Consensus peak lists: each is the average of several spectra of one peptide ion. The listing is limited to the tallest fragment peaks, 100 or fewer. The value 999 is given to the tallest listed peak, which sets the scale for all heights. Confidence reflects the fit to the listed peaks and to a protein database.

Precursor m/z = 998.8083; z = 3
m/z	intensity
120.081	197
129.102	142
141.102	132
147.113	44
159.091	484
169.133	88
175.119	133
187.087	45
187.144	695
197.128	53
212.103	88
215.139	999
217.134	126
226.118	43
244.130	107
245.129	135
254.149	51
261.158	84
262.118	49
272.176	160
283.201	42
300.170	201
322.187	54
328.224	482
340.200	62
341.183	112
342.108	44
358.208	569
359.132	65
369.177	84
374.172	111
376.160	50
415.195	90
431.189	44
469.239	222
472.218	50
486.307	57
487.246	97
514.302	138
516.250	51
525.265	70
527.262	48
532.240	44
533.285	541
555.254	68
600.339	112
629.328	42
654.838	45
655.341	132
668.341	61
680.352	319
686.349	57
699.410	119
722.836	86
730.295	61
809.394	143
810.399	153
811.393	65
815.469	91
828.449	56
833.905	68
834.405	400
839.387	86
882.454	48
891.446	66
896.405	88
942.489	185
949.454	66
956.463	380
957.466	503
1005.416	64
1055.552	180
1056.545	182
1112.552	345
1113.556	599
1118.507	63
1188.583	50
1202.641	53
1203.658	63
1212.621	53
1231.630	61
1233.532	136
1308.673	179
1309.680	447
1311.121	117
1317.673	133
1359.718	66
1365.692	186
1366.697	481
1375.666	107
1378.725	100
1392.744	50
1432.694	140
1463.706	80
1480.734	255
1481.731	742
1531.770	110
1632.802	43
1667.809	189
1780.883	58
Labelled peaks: 147.113 = y1 +K, 261.158 = y2 +N, 358.208 = y3 +P, 487.246 = y4 +E, 244.130 = y4++, 600.339 = y5 +I, 699.410 = y6 +V, 828.449 = y7 +E, 942.489 = y8 +N, 1202.641 = y10 +FI, 1317.673 = y11 +D, 1432.694 = y12 +D, 1531.770 = y13 +V, 1632.802 = y14 +T, 1188.583 = y20++, 1311.121 = y23++ +GTS, 1375.666 = y24++ +E, 245.129 = b2 +FP, 374.172 = b3 +E, 431.189 = b4 +G, 532.240 = b5 +T, 839.387 = b15++, 129.102 = y1-H2O, 340.200 = y3-H2O, 341.183 = y3-NH3, 469.239 = y4-H2O, 730.295 = b7-H2O, 217.134 = a2, 120.081 = F immonium, 1203.658 = y10 iso1
Rank 1: FPEGTSEEQ(+0.98)IDKTVDDFINEVIEPNK, probability 0.95
Mods: deamidation on Q9
Calculated mass: 2993.4030 Da
Share of listed intensity explained: 22%
Backbone bonds with an ion: 18 of 25
Protein match: Uncharacterized protein YggL (yggL, P38521)
Organism: Escherichia coli

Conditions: Organism(s): Escherichia coli. The technique used to fragment the peptides was HCD.